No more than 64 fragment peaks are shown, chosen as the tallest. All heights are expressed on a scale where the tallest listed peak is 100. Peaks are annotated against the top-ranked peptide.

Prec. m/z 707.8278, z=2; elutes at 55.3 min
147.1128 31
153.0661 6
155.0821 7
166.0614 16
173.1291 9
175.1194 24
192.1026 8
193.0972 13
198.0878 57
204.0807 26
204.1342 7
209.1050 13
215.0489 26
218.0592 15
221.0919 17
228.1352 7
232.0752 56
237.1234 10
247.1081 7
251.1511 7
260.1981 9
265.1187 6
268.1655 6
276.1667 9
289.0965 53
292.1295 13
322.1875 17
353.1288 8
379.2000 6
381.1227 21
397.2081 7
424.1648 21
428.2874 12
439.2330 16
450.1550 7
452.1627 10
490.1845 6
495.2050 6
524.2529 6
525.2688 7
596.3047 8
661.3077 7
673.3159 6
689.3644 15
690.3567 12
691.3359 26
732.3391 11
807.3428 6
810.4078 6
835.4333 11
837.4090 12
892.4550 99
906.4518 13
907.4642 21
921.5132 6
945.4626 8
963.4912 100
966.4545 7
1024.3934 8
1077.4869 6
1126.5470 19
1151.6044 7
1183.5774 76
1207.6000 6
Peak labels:
| m/z | ion |
|---|---|
| 155.0821 | internal-PG |
| 175.1194 | y1 |
| 193.0972 | internal-GY-CO |
| 204.0807 | a2 |
| 218.0592 | internal-C(cam)G |
| 221.0919 | internal-GY |
| 232.0752 | b2 |
| 237.1234 | internal-YT-CO |
| 247.1081 | internal-YT-H2O |
| 265.1187 | internal-YT |
| 268.1655 | internal-PGI |
| 276.1667 | y2 |
| 289.0965 | b3 |
| 292.1295 | internal-GYA |
| 381.1227 | internal-C(cam)GY |
| 397.2081 | internal-EPGI |
| 424.1648 | a4 |
| 439.2330 | y3 |
| 452.1627 | b4 |
| 689.3644 | y6-NH3 |
| 835.4333 | y7 |
| 892.4550 | y8 |
| 963.4912 | y9 |
| 1126.5470 | y10 |
| 1183.5774 | y11 |
Match: AC(cam)GYAGEPGIYTR, 99%
Mods: carbamidomethylation on C2 | Chemical formula: C61H91N17O20S | Matched intensity: 60% | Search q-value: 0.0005 | Source protein: Serine protease HP21 (F5BZV1) | Protein's organism: Bombyx mori | Neutral mass: 1413.641 Da | Order not fixed by the main ion series: A1-C2, E7-I10

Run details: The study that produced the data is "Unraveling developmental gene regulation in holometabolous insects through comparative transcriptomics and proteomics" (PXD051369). Sample organism: Bombyx mori. Experimental condition: material: whole animal; time: egg, freshly laid (white); stage: egg. Digestion enzyme: trypsin. MS instrument: Orbitrap Exploris 480 | fragmentation: HCD.